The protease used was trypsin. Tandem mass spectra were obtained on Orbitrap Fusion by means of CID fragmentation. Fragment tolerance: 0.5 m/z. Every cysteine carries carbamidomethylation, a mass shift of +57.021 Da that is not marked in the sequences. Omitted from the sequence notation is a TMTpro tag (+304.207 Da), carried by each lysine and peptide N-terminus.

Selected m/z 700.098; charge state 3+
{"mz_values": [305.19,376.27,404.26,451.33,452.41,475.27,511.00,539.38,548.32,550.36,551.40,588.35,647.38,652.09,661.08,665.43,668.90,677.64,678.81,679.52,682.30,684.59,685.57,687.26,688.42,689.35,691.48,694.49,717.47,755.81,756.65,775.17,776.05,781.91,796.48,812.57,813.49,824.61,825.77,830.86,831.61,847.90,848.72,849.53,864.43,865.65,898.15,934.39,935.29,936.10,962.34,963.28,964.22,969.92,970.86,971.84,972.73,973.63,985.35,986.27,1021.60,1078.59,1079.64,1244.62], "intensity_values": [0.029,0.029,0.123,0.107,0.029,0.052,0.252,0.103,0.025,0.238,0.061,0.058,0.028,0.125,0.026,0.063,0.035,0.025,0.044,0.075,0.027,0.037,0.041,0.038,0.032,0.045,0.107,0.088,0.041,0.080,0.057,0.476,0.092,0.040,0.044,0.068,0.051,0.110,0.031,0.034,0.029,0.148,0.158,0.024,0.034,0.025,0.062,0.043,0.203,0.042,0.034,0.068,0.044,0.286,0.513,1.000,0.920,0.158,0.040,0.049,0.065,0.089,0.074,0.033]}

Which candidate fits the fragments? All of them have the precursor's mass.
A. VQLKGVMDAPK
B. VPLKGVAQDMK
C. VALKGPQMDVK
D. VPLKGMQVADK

The answer is C. Per candidate, the matched b and y ions number 11 for A, 5 for B, 18 for C and 6 for D.

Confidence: 99%
Ions assigned: y1 451.33, y2 550.36, y3 665.43, y4 796.48, y6 1021.60, y7 1078.59, y9++ 812.57, y10++ 847.90, b1 404.26, b2 475.27, b3 588.35, b4++ 511.00, b5++ 539.38, b7++ 652.09, b8++ 717.47, b9++ 775.17, b10++ 824.61, y3-H2O 647.38, a1 376.27, prec-H2O+++ 694.49, y1 M+1 452.41, y2 M+1 551.40, y7 M+1 1079.64